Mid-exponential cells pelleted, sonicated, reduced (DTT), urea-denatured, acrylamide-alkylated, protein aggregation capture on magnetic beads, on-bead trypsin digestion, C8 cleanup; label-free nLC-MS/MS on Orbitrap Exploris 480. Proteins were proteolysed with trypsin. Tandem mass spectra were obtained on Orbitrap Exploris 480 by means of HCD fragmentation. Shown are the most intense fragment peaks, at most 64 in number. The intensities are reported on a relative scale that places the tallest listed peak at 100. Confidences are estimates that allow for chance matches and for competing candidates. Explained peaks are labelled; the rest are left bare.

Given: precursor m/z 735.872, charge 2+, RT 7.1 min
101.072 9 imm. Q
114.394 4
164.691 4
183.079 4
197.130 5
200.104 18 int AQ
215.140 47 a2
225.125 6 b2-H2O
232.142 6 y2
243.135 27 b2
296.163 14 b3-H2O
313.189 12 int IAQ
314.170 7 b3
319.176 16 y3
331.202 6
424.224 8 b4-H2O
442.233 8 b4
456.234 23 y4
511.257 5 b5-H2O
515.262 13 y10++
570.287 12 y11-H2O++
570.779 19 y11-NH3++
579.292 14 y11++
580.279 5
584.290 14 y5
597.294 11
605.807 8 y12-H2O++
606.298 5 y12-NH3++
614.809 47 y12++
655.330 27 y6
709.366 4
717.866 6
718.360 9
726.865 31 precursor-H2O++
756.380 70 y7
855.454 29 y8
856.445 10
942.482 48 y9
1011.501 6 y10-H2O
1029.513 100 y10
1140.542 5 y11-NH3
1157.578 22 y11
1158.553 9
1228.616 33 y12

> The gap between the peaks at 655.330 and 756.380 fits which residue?
Gap of 101.050 observed, consistent with residue mass 101.048 for threonine (T).

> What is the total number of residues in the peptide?
14 residues.

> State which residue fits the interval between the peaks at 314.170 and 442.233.
The observed gap, 128.063, agrees with the residue mass of glutamine (Q), 128.059.

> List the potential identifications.
EIAQSSVTAQHSGR - near certain

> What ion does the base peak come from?
The signal at m/z 1029.513 is annotated y10: the last 10 residues (SSVTAQHSGR), charge 1+.

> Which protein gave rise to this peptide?
DNA-directed RNA polymerase subunit beta' (rpoC, A0A4P6HIE3, Solidesulfovibrio carbinolicus), residues 939 to 952.